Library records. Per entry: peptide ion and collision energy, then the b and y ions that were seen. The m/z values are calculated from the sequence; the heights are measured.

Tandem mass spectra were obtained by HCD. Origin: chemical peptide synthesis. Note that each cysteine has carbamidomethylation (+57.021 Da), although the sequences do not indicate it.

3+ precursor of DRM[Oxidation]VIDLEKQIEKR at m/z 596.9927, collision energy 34
175.119 100 y1+
272.135 7 b2+
303.214 83 y2+
337.203 7 y5++
373.679 7 b6++
401.251 59 y6++
419.171 3 b3+
432.257 31 y3+
465.772 14 y7++
518.239 21 b4+
522.314 52 y8++
545.341 72 y4+
579.828 7 y9++
622.819 14 b10++
631.323 17 b5+
636.370 7 y10++
673.399 97 y5+
679.361 7 b11++
685.904 7 y11++
743.882 7 b12++
746.350 52 b6+
801.494 38 y6+
859.434 17 b7+
930.537 10 y7+
988.477 24 b8+
1116.572 3 b9+

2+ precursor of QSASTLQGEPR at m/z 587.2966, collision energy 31
175.119 10 y1+
216.098 24 b2+
272.172 100 y2+
287.135 12 b3+
350.193 3 y6++
374.167 4 b4+
401.214 6 y3+
458.236 72 y4+
586.294 95 y5+
588.299 2 b6+
699.378 63 y6+
800.426 45 y7+
887.458 66 y8+
958.495 71 y9+
1045.527 24 y10+

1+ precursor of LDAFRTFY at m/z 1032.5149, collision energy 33
182.081 1 y1+
229.118 5 b2+
300.155 10 b3+
447.224 2 b4+
586.298 8 y4+
603.325 13 b5+
704.373 4 b6+
733.367 2 y5+
804.404 100 y6+
851.441 4 b7+
919.431 2 y7+